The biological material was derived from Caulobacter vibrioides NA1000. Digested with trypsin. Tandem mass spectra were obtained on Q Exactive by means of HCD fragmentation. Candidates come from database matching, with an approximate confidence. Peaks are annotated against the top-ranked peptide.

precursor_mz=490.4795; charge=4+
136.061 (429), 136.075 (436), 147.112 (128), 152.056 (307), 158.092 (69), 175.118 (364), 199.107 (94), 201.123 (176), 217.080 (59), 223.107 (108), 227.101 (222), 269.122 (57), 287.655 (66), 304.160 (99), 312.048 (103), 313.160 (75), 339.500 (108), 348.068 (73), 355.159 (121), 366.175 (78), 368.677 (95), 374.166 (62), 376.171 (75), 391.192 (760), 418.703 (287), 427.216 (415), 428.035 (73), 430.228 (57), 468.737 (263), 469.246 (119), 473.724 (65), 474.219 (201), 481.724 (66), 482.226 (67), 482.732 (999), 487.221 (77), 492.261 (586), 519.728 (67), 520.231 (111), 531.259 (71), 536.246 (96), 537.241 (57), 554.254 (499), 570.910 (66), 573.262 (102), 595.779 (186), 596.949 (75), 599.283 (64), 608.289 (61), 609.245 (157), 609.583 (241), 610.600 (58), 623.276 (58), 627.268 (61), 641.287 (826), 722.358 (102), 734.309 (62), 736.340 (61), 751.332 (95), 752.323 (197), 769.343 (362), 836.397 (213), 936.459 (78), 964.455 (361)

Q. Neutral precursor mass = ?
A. 1957.889 Da; that is (m/z − 1.00728) times 4.

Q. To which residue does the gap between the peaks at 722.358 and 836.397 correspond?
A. The gap amounts to 114.039; the matching residue is asparagine (N) at residue mass 114.043.

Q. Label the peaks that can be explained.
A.
175.118  y1
304.160  y2
391.192  y3
554.254  y4
641.287  y5
769.343  y6
366.175  b3
722.358  b6
836.397  b7
418.703  b7++
964.455  b8
482.732  b8++
531.259  b9++
595.779  b10++
158.092  y1-NH3
374.166  y3-NH3
536.246  y4-H2O
623.276  y5-H2O
751.332  y6-H2O
752.323  y6-NH3
376.171  y6-H2O++
473.724  b8-H2O++
474.219  b8-NH3++
201.123  a2
936.459  a8
199.107  PE-CO internal
217.080  SE internal
227.101  PE internal
355.159  QPE internal
136.075  imm. Y

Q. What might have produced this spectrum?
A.
1) DLHRAENQPEQSYSER (99%)

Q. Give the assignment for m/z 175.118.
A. Ion y1 is the peak at m/z 175.118: the last residue (R), charge 1+.

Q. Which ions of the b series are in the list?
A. b3, b6, b7, b8, b9 and b10.

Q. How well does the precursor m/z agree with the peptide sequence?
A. The calculated m/z is 490.4792, so the error is +0.5 ppm.